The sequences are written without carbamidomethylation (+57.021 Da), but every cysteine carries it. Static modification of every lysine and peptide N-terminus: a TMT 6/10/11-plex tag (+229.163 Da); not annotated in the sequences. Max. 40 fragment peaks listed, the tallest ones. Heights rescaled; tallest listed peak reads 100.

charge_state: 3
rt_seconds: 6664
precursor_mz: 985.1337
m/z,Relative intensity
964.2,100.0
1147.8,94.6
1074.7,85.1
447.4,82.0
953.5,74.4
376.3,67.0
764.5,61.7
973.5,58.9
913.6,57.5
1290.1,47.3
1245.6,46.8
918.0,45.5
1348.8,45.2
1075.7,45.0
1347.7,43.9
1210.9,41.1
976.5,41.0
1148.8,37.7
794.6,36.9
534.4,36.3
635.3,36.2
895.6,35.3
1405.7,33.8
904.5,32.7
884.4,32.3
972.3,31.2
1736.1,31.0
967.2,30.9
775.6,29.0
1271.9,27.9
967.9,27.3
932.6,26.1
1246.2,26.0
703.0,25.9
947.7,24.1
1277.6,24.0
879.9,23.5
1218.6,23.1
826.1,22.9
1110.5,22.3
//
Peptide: VPASEAEAYAEDSGCIYM(ox)ETSAK
Match confidence: 99%
Modifications: oxidation on M18; Calculated mass: 2952.3775 Da; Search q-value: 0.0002; Organism: Paratrimastix pyriformis; Neutral mass: 2952.379 Da; Order taken from the database: V1-E7, A8-Y9, E11-S13, G14-I16, Y17-M18
Fragment matches: 1147.8 [b(9)], 1074.7 [y(7)], 447.4 [y(2)], 376.3 [y(1)], 764.5 [y(5)], 913.6 [b(7)], 1075.7 [y(7) isotope], 1347.7 [y(9) or b(11)], 1210.9 [b(20) 2+], 1148.8 [b(9) isotope], 534.4 [y(3)], 635.3 [y(4)], 775.6 [b(13) 2+], 703.0 [y(10) 2+], 1218.6 [b(10)]

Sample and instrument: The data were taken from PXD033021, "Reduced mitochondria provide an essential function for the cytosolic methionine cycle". The sample is from Paratrimastix pyriformis. Sample conditions: material: cells; tmt channels: differential centrifugation subcellular fractions (LOPIT). The digestion used trypsin. Fragment spectra were generated by CID and measured on Orbitrap Fusion. Fragment tolerance: 0.5 m/z.